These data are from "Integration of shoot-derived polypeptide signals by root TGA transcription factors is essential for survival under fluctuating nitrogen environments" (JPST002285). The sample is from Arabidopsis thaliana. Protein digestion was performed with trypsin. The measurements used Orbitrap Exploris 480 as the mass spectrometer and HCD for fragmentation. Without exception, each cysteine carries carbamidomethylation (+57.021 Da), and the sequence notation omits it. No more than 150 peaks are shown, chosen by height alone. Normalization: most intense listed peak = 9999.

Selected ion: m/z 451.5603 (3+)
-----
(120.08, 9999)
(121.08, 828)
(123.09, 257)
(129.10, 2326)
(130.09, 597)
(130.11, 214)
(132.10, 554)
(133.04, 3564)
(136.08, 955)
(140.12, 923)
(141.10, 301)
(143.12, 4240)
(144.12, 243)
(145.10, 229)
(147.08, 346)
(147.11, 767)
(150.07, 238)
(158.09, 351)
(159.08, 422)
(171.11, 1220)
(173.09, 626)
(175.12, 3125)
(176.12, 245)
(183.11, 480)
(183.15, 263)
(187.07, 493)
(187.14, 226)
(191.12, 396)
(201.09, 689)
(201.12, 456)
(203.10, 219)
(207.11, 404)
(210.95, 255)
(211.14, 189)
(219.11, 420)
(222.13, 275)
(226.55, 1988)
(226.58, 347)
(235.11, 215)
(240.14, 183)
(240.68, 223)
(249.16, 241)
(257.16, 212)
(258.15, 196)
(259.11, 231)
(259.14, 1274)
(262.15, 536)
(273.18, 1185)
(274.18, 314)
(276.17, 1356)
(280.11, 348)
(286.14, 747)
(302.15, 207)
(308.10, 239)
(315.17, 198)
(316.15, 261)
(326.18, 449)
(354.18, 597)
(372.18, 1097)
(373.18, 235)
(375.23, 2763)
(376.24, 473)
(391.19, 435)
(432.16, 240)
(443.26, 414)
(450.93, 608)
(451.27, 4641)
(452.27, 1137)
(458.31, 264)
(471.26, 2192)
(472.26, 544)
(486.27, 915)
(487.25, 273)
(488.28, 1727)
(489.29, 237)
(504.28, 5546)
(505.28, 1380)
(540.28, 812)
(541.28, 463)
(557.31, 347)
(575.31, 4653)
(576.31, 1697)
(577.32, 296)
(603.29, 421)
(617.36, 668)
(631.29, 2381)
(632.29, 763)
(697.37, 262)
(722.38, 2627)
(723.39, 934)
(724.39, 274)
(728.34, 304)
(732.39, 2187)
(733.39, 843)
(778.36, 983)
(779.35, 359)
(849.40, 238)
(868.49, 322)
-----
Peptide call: KAGDVCFAEVTR 0.99
PTMs: only the fixed ones
Chemical formula: C57H93N17O19S
Mass error: +2.7 ppm
Matched intensity: 59%
Bond coverage: 9 of 11
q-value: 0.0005
Identified fragments:
120.08 b3-H2O 2+
504.28 y4
575.31 y5
133.04 immonium C(cam)
175.12 y1
375.23 y3
722.38 y6
631.29 b6
471.26 b5
576.31 y5 isotope
505.28 y4 isotope
276.17 y2
259.14 y2-NH3
372.18 b4
778.36 b7
723.39 y6 isotope
486.27 y4-H2O
632.29 b6 isotope
201.09 internal AE
173.09 internal AE-CO
354.18 b4-H2O
472.26 b5 isotope
183.11 b2-NH3
376.24 y3 isotope
201.12 internal VT
603.29 a6
219.11 internal FA
443.26 a5
191.12 internal FA-CO
158.09 y1-NH3
280.11 internal CF-CO
557.31 y5-H2O
577.32 y5 2nd isotope
724.39 y6 2nd isotope
487.25 y4-NH3
316.15 b6 2+
176.12 y1 isotope
308.10 internal CF
849.40 b8
373.18 b4 isotope
257.16 b3
258.15 y2-H2O
240.14 b3-NH3